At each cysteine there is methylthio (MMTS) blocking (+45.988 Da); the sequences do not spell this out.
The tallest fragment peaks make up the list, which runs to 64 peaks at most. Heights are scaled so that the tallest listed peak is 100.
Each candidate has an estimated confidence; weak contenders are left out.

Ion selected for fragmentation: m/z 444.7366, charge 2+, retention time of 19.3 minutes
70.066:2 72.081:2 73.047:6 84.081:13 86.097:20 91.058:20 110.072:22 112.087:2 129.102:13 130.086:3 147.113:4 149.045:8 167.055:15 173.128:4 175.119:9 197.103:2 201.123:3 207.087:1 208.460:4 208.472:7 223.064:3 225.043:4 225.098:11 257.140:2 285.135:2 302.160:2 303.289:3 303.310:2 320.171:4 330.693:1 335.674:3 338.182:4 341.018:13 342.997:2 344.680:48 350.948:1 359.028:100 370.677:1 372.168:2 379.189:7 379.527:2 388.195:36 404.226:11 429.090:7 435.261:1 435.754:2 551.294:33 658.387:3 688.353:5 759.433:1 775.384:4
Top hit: ISHFTQR
Posterior probability: 99%
Modifications: none
Monoisotopic mass: 887.4613 Da
Cleavages seen: 5 of 6
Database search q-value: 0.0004
Source protein: RNA polymerase II elongation factor ELL (Ell, O08856)
Location: 330-336
Order not shown by the fragments: T5-Q6
Fragment annotation:
| m/z | ion |
|---|---|
| 175.12 | y_1 |
| 404.23 | y_3 |
| 551.29 | y_4 |
| 688.35 | y_5 |
| 344.68 | y_5²⁺ |
| 775.38 | y_6 |
| 388.20 | y_6²⁺ |
| 201.12 | b_2 |
| 338.18 | b_3 |
| 335.67 | y_5-H2O²⁺ |
| 379.19 | y_6-H2O²⁺ |
| 320.17 | b_3-H2O |
| 173.13 | a_2 |
| 197.10 | internal-SH-CO |
| 207.09 | internal-SH-H2O |
| 225.10 | internal-SH |
| 257.14 | internal-HF-CO |
| 285.14 | internal-HF |
| 372.17 | internal-SHF |
| 86.10 | Imm-L/I |
| 110.07 | Imm-H |
| 112.09 | Imm-R-NH3 |

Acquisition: Biological source: Mus musculus. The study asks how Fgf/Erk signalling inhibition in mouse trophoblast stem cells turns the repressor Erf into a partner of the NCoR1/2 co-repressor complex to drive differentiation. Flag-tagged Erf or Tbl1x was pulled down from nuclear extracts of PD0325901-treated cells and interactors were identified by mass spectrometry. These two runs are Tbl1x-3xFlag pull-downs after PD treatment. Sample details: strain: TSGFP trophoblast stem cell line; material: trophoblast stem cells; genotype: Tbl1x-3xFlag overexpression; treatment: PD0325901; dose: 3 µM; extract: anti-FLAG co-immunoprecipitation of nuclear extract, on-bead digest; method: Q Exactive HF. The enzyme used for digestion was trypsin. Frag. method: HCD.